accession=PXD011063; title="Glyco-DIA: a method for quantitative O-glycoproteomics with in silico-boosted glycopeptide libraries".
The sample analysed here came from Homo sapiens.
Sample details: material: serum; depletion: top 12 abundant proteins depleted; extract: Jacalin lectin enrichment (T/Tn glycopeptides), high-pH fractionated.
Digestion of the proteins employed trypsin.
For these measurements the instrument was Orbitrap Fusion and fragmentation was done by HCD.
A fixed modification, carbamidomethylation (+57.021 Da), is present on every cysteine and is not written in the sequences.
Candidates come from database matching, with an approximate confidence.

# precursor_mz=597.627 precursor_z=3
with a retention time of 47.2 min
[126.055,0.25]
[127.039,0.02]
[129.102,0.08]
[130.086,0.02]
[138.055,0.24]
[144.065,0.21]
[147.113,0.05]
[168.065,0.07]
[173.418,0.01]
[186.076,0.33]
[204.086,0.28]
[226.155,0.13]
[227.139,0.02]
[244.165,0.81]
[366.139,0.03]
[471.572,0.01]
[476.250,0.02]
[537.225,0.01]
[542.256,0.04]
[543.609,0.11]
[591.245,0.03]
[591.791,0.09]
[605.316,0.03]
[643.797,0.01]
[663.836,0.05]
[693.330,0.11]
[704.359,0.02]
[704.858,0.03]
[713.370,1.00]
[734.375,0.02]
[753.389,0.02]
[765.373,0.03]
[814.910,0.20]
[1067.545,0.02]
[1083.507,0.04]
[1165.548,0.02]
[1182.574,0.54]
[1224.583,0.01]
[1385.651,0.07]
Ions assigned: y1 +K = 147.113 | y2 +P = 244.165 | y12^2 = 663.836 | b7 = 753.389 | b10 +NSL = 1067.545 | b11 +D = 1182.574 | b11^2 = 591.791 | y1-H2O = 129.102 | y1-NH3 = 130.086 | y2-H2O = 226.155 | y2-NH3 = 227.139 | b11-NH3 = 1165.548 | oxonium HexNAc fragment = 138.055 | oxonium HexNAc fragment = 144.065 | oxonium HexNAc-2H2O = 168.065 | oxonium HexNAc-H2O = 186.076 | oxonium HexNAc = 204.086 | oxonium HexHexNAc = 366.139 | Y1^3 = 543.609 | Y0^2 = 713.370 | Y1^2 = 814.910
Best candidate: VPSRSPENSLDPK and O-linked sugar of composition HexNAc1Hex1 (+365.132 Da), position not fixed by the fragments (very likely, 90%)